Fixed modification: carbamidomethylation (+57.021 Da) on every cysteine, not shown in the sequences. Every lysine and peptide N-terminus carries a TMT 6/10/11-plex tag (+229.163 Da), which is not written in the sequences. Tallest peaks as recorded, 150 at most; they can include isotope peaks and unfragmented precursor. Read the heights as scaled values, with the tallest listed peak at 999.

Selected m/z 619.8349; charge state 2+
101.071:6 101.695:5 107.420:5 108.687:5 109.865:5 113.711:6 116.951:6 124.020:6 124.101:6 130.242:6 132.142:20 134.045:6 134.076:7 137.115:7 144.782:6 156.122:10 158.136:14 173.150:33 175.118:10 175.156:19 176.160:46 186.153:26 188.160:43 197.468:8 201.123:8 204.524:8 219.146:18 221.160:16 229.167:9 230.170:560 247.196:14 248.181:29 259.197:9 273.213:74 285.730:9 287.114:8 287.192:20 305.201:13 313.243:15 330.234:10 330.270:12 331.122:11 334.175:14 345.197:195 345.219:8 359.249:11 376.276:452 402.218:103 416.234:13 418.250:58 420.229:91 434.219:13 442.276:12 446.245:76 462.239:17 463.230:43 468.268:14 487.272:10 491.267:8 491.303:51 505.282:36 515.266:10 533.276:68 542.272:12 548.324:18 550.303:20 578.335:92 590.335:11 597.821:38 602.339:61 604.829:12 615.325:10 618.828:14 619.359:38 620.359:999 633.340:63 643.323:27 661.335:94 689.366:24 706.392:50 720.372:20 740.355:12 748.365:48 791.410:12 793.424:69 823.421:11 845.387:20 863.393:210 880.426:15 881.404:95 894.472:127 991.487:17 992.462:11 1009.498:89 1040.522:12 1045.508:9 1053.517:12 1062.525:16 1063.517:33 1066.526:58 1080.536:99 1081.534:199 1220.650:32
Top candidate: DTSQSDK
Est. probability: 99%
Theoretical neutral mass: 1237.6556 Da; Error: -0.3 ppm; Matched intensity: 45%; Backbone bonds with an ion: 6 of 6; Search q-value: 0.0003; From protein: Calpastatin (CAST, P20810); Measured neutral mass: 1237.655 Da
Matched peaks:
- 376.28: y1
- 491.30: y2
- 578.34: y3
- 706.39: y4
- 793.42: y5
- 894.47: y6
- 345.20: b1
- 446.25: b2
- 533.28: b3
- 661.34: b4
- 748.37: b5
- 863.39: b6
- 359.25: y1-NH3
- 689.37: y4-NH3
- 515.27: b3-H2O
- 643.32: b4-H2O
- 845.39: b6-H2O
- 418.25: a2
- 505.28: a3
- 633.34: a4
- 720.37: a5
- 331.12: internal QSD
- 101.07: imm(Q)
- 230.17: cleaved tag

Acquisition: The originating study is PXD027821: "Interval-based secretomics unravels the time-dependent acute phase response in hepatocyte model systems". Organism of origin: Homo sapiens. The digesting enzyme was trypsin. The instrument used was Q Exactive.